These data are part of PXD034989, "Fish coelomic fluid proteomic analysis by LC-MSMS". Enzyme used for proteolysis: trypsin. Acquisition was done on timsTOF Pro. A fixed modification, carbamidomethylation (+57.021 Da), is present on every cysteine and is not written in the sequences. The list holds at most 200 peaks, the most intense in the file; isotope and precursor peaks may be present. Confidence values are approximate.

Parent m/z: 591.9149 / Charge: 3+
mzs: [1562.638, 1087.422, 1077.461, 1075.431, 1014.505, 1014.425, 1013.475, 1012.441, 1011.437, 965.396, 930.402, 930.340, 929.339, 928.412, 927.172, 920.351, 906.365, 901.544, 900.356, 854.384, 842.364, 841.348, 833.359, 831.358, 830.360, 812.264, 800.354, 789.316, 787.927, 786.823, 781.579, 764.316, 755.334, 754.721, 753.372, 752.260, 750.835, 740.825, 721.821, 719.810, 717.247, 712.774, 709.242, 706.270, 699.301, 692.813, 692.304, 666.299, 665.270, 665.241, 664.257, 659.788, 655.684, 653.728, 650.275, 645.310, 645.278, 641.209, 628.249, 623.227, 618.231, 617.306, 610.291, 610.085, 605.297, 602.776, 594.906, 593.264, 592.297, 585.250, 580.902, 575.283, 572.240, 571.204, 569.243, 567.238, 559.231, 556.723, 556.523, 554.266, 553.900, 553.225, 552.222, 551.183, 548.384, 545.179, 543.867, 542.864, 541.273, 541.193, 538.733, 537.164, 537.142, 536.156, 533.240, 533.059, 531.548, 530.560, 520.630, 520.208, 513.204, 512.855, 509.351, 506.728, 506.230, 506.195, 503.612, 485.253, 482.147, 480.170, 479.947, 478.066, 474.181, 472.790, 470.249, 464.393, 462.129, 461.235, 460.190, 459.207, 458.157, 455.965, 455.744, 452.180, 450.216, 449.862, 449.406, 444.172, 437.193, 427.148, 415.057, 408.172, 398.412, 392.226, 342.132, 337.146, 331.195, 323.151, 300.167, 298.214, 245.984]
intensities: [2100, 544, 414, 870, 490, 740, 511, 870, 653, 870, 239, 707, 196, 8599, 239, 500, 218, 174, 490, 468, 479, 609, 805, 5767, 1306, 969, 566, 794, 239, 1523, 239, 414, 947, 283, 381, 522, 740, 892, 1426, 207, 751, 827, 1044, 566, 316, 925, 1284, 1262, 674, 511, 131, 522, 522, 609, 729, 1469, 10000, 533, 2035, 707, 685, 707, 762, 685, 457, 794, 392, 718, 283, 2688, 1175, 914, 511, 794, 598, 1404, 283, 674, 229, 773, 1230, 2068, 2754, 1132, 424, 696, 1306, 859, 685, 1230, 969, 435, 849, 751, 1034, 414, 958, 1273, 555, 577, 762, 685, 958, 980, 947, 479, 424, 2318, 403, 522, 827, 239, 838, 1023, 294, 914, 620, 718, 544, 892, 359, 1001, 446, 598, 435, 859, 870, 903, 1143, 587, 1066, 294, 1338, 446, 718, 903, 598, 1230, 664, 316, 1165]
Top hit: NPDEDKM[Oxidation]PWCFYR
Estimated confidence: 99%
Mods: oxidation on M7; Chemical formula: C78H108N20O24S2; Monoisotopic mass: 1772.7287 Da; Precursor mass error: -3.3 ppm; Matched intensity: 32%; Protein match: trypsin (habp2, A0A8D0D7H9); Neutral mass: 1772.723 Da; Order taken from the database: D3-E4, F11-R13
What each peak is: 485.253 = y3 +FYR; 645.278 = y4 +C; 323.151 = y4++; 831.358 = y5 +W; 928.412 = y6 +P; 1075.431 = y7 +M[Oxidation]; 659.788 = y9++ +DK; 1562.638 = y11 +DE; 830.360 = y12++ +P; 553.900 = y12+++; 571.204 = b5; 699.301 = b6 +K; 628.249 = y4-NH3; 556.723 = b9-NH3++; 342.132 = internal PDE; 444.172 = internal PWC; 520.208 = internal EDKM[Oxidation]; 585.250 = internal PDEDK